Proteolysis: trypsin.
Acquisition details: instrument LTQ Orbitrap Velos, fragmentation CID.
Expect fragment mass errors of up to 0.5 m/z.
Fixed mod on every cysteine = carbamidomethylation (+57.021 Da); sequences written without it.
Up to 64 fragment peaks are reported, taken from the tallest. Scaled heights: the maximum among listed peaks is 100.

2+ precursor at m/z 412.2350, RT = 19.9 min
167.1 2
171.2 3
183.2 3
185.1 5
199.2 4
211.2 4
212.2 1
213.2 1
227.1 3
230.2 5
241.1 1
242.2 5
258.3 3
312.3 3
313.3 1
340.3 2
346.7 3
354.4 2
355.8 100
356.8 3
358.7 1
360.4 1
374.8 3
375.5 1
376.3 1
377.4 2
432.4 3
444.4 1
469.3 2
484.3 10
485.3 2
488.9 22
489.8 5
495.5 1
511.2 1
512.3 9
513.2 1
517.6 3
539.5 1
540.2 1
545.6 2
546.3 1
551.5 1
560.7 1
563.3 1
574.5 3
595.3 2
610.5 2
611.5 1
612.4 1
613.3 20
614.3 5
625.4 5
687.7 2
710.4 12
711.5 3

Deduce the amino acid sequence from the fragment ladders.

The 2+ precursor ion, m/z 412.2350, has neutral mass 822.455 Da.

From a start of water plus a proton (19.018), the y ions read from the C-terminal end:
y ion 185.1: +166.1 = a gap, not read here
y ion 242.2: +57.1 = G
y ion 484.3: +242.1 = maybe E + L/I, or K/Q + N; order not shown
y ion 613.3: +129.0 = E
y ion 710.4: +97.1 = P
Step from the final y ion to the whole peptide (MH+): 113.1 = L/I

b series (read from the N-terminus; start 1.007, a proton):
b2 211.2: +210.2 = maybe L/I + P; order not shown
b4 469.3: +258.1 = a gap consistent with E + E
The whole peptide (MH+ - H2O) lies 336.2 above the last b ion, matching a gap, not read here

Given the precursor mass, the b ion at 469.3 and the y ion at 484.3 break bonds that are 129.1 apart: E
Given the precursor mass, the b ion at 469.3 and the y ion at 242.2 break bonds that are 113.0 apart: L/I

So far the sequence reads LPEELG[166.1 Da], with masses in place of the unread parts. Any L could be I.

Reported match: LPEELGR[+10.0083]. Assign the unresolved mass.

The gap of 166.1 is R[+10.0083], calculated 166.109.
The whole peptide comes to 822.447 Da, against 822.455 measured.

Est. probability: 99%
Fragment matches:
183.2: a2
185.1: y1
211.2: b2
242.2: y2
312.3: a3
355.8: y6^2
469.3: b4
484.3: y4
485.3: y4 M+1
595.3: y5-18
613.3: y5
614.3: y5 M+1
710.4: y6
711.5: y6 M+1